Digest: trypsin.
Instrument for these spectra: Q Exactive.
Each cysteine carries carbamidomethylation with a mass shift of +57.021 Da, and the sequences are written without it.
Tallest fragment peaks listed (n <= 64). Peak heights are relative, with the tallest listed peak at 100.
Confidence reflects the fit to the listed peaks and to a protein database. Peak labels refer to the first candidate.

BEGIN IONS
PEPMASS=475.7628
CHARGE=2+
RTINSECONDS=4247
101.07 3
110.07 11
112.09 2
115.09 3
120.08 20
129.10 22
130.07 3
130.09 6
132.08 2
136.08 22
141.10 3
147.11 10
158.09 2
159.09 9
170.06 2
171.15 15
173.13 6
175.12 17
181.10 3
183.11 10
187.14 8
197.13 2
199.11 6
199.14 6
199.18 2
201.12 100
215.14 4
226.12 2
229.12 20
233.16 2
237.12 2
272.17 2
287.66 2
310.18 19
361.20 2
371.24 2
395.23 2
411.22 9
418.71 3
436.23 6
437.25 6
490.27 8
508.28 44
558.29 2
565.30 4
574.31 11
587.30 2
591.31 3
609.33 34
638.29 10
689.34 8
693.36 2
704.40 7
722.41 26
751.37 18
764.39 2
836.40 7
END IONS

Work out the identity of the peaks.
129.10 [y1-H2O], 130.09 [y1-NH3], 136.08 [Imm-Y], 147.11 [y1], 181.10 [internal-TP-H2O], 187.14 [internal-IT-CO], 197.13 [internal-IT-H2O], 199.11 [internal-TP], 201.12 [a2], 215.14 [internal-IT], 229.12 [b2], 310.18 [y2], 411.22 [y3], 490.27 [y4-H2O], 508.28 [y4], 591.31 [y5-H2O], 609.33 [y5], 704.40 [y6-H2O], 722.41 [y6]

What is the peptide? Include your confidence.
#1 DLITPTYK (probable)
#2 DLLTPTYK (unlikely)